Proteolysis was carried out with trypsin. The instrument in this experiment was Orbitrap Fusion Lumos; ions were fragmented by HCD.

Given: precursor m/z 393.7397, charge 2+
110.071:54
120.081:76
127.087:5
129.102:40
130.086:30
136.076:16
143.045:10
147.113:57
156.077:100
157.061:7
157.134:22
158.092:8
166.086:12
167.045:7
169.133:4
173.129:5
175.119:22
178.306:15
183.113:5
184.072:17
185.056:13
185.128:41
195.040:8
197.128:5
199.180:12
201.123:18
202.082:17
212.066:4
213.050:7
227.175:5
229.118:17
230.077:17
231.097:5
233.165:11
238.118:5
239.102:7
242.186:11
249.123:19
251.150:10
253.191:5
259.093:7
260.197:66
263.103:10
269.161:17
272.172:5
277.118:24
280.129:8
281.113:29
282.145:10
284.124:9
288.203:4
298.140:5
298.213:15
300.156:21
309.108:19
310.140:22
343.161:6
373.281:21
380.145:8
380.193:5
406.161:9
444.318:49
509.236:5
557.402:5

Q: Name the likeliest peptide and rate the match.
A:
1. NDIALLK, 0.90

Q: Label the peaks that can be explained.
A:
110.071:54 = ?
120.081:76 = ?
127.087:5 = ?
129.102:40 = y(1)-H2O
130.086:30 = y(1)-NH3
136.076:16 = ?
143.045:10 = ?
147.113:57 = y(1)
156.077:100 = ?
157.061:7 = ?
157.134:22 = ?
158.092:8 = ?
166.086:12 = ?
167.045:7 = ?
169.133:4 = ?
173.129:5 = ?
175.119:22 = ?
178.306:15 = ?
183.113:5 = ?
184.072:17 = ?
185.056:13 = ?
185.128:41 = ?
195.040:8 = ?
197.128:5 = ?
199.180:12 = ?
201.123:18 = ?
202.082:17 = a(2)
212.066:4 = b(2)-H2O
213.050:7 = b(2)-NH3
227.175:5 = ?
229.118:17 = ?
230.077:17 = b(2)
231.097:5 = ?
233.165:11 = ?
238.118:5 = ?
239.102:7 = ?
242.186:11 = y(2)-H2O
249.123:19 = ?
251.150:10 = ?
253.191:5 = ?
259.093:7 = ?
260.197:66 = y(2)
263.103:10 = ?
269.161:17 = ?
272.172:5 = ?
277.118:24 = ?
280.129:8 = ?
281.113:29 = ?
282.145:10 = ?
284.124:9 = ?
288.203:4 = ?
298.140:5 = ?
298.213:15 = IAL internal
300.156:21 = DIA internal
309.108:19 = ?
310.140:22 = ?
343.161:6 = b(3)
373.281:21 = y(3)
380.145:8 = ?
380.193:5 = ?
406.161:9 = ?
444.318:49 = y(4)
509.236:5 = ?
557.402:5 = y(5)

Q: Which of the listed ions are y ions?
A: y1, y2, y3, y4 and y5.

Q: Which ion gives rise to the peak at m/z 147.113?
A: m/z 147.113 is labelled y(1), which refers to the last residue (K), charge 1+.

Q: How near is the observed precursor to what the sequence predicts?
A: Computed m/z 393.7396, giving +0.2 ppm error.

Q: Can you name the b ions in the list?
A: b2 and b3.